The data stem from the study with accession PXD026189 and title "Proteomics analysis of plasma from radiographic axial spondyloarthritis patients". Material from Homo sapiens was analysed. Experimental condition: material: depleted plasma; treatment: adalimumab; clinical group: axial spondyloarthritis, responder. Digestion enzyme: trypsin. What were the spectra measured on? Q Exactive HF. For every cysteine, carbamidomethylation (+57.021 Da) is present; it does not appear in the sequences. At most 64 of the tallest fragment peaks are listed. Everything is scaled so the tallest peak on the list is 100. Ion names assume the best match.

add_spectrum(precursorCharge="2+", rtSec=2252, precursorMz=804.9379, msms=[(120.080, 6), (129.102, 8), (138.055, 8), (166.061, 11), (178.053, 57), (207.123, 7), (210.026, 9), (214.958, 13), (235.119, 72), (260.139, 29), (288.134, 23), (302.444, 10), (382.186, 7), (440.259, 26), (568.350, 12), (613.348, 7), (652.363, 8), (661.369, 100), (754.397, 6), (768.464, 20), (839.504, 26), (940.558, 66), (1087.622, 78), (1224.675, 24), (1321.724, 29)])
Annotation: 120.080 (imm(F)), 207.123 (PH-CO internal), 235.119 (PH internal), 260.139 (a2), 288.134 (b2), 382.186 (PHF internal), 440.259 (y4), 568.350 (y5), 652.363 (y12-H2O(2+)), 661.369 (y12(2+)), 754.397 (y13(2+)), 768.464 (y7), 839.504 (y8), 940.558 (y9), 1087.622 (y10), 1224.675 (y11), 1321.724 (y12)
Putative peptide: TWPHFTATVKPRPA
How sure: 99%
Modified residues: none | Elemental formula: C76H113N21O18 | Error: +2.5 ppm | Explained intensity: 81% | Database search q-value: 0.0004 | Source protein: N-acetylmuramoyl-L-alanine amidase (PGLYRP2, Q96PD5) | Position in protein: 541-554 | Taxon: Homo sapiens | Termini: one end was not made by the enzyme | Stretches of unproven order: T8-V9, P11-A14